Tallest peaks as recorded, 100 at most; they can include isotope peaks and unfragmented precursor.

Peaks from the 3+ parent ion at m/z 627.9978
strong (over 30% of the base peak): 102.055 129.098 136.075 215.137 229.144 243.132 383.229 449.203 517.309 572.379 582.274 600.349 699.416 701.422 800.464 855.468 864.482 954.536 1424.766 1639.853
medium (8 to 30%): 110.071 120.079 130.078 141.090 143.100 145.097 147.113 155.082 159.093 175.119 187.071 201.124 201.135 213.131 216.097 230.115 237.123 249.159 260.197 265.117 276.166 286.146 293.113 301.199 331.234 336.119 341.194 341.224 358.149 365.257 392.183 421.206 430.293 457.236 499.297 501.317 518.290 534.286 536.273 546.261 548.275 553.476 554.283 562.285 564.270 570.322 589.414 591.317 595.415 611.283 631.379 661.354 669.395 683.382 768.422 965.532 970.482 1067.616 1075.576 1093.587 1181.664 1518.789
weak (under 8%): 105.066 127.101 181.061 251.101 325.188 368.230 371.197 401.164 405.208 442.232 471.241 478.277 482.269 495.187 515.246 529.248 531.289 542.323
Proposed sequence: LESQGWNLVSHILETR [confident]
Modified residues: none
Formula: C83H132N24O26
Theoretical neutral mass: 1880.9745 Da
Error: -1.5 ppm
Matched intensity: 24%
Backbone bonds with an ion: 12 of 15
Residues whose order the peaks leave open: L1-E2, S3-Q4, S10-H11
Fragment annotation:
175.119,y(1) +R
276.166,y(2) +T
405.208,y(3) +E
518.290,y(4) +L
631.379,y(5) +I
855.468,y(7) +SH
954.536,y(8) +V
1067.616,y(9) +L
1181.664,y(10) +N
1424.766,y(12) +GW
1639.853,y(14) +SQ
243.132,b(2) +LE
515.246,b(5) +SQG
215.137,a(2)
358.149,int GWN
102.055,E immonium
110.071,H immonium
159.093,W immonium

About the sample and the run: The protease used was trypsin.